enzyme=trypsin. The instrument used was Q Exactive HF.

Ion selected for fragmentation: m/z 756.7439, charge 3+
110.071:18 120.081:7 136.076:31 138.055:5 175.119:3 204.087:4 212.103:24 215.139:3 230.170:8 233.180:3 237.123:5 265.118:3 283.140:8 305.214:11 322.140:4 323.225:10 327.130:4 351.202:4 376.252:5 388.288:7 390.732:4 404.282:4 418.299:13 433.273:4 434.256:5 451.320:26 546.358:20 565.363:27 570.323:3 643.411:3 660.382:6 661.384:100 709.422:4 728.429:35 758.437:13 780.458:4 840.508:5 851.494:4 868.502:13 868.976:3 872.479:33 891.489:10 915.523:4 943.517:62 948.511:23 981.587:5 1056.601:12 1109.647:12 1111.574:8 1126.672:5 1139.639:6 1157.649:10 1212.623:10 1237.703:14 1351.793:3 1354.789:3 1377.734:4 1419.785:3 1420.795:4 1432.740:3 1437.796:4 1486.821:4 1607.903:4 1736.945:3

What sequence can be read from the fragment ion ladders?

For the precursor at m/z 756.7439 in charge state 3+, the neutral mass is 2267.210 Da.

y ions: C-terminus first, starting mass water plus a proton (19.018):
y1 451.320: +432.302 = K(+304.21)
y2 565.363: +114.043 = N
y3 728.429: +163.066 = Y
y4 891.489: +163.060 = Y
y5 948.511: +57.022 = G
y6 1111.574: +163.063 = Y
y7 1212.623: +101.049 = T
Subtracting the last y ion from MH+: 1055.59 = a gap of unknown composition

b series, reading in from the N-terminus, initial value a proton (1.007):
b1 376.252: +375.245 = A with the terminal +304.21
b2 433.273: +57.021 = G
b3 546.358: +113.085 = L/I
b4 661.384: +115.026 = D
b5 758.437: +97.053 = P
b6 872.479: +114.042 = N
b7 943.517: +71.038 = A
b8 1056.601: +113.084 = L/I
b9 1157.649: +101.048 = T
b11 1377.734: +220.085 = possibly G + Y (order not shown)

The peptide that matches is [TMTpro]-AGIDPNAITYGYYNK[TMTpro], with a calculated mass of 2267.208 Da. The mass differences alone cannot distinguish L from I.

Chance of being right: 0.99
Annotation:
451.320: y1
565.363: y2
728.429: y3
891.489: y4
948.511: y5
1111.574: y6
1212.623: y7
376.252: b1
433.273: b2
546.358: b3
661.384: b4
758.437: b5
872.479: b6
943.517: b7
1056.601: b8
1157.649: b9
1377.734: b11
1139.639: b9-H2O
915.523: a7
212.103: PN internal
215.139: IT internal
237.123: TY-CO internal
265.118: TY internal
283.140: PNA internal
322.140: TYG internal
327.130: DPN internal
136.076: Y immonium
305.214: cleaved tag